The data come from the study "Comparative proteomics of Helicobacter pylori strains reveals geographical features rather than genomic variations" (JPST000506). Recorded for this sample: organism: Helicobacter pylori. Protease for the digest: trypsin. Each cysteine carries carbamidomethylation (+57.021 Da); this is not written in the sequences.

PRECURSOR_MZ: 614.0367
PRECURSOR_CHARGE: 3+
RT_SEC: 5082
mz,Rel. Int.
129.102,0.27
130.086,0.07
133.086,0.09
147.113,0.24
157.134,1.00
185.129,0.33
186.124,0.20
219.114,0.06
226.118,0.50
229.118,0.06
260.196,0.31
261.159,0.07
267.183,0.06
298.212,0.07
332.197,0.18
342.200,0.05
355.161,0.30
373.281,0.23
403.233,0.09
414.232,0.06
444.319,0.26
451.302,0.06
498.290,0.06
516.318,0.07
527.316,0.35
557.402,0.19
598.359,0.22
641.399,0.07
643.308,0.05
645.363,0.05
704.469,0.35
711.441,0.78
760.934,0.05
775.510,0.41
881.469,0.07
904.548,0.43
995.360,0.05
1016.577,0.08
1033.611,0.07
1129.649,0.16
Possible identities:
1. AIGKVELPQEAFLAILK (confident, 99%)
Formula: C87H146N20O23
Precursor mass error: +0.7 ppm
Explained intensity: 86%
Backbone bonds with an ion: 11 of 16
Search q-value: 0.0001
Taxon: Helicobacter pylori
Observed mass: 1839.088 Da
Order taken from the database: A1-I2, G3-E6, P8-Q9
Ions assigned: 147.113: y(1) | 260.196: y(2) | 373.281: y(3) | 444.319: y(4) | 557.402: y(5) | 704.469: y(6) | 775.510: y(7) | 904.548: y(8) | 1129.649: y(10) | 185.129: b(2) | 598.359: b(6) | 711.441: b(7) | 129.102: y(1)-H2O | 130.086: y(1)-NH3 | 451.302: b(5)-H2O | 157.134: a(2) | 186.124: int. GK | 219.114: int. AF | 226.118: int. PQ | 229.118: int. VE | 261.159: int. FL | 298.212: int. LAI | 332.197: int. AFL | 342.200: int. VEL | 355.161: int. PQE | 403.233: int. AFLA | 414.232: int. GKVE